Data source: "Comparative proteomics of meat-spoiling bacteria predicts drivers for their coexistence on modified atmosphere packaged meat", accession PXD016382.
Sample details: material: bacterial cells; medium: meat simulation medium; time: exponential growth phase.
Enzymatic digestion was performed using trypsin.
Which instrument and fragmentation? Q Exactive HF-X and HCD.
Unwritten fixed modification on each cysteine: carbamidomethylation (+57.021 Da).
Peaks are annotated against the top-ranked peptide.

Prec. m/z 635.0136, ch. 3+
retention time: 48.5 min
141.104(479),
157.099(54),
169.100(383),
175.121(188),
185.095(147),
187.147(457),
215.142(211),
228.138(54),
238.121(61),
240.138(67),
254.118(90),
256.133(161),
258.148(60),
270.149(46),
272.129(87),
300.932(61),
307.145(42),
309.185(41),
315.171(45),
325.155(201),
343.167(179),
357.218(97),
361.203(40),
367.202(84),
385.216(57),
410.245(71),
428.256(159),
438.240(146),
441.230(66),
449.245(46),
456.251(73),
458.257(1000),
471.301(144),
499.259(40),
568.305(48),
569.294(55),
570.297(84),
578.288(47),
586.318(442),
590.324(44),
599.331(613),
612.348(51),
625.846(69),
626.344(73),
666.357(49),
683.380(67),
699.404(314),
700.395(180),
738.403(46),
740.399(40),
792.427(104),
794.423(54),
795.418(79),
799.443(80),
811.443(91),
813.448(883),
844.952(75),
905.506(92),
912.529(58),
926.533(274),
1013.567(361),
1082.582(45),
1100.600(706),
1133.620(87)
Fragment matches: 187.147 (a(2)), 215.142 (b(2)), 175.121 (y(1)), 428.256 (b(4)), 792.427 (y(6)), 905.506 (y(7)), 1133.620 (y(9)), 795.418 (y(13)^2), 844.952 (y(14)^2), 410.245 (b(4)-H2O), 578.288 (y(4)), 449.245 (y(3)), 738.403 (y(12)^2)
Suggested sequence: TLVNDNIDIITLEHHR [confident, 99%]
Mods: none
Error: +12.1 ppm
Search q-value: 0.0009
Source protein: ABC transporter ATP-binding protein (yhcH, A0A1D2JW17)
Position in protein: 273-288
Neutral mass: 1902.019 Da
Order taken from the database: T1-L2, D5-I7, D8-I9, T11-L12
Looks chimeric with: GSLVLVGGDPGIGK (2+), giving 258.148 (b(3)), 357.218 (b(4)), 471.301 (y(5)), 799.443 (y(9)), 912.529 (y(10))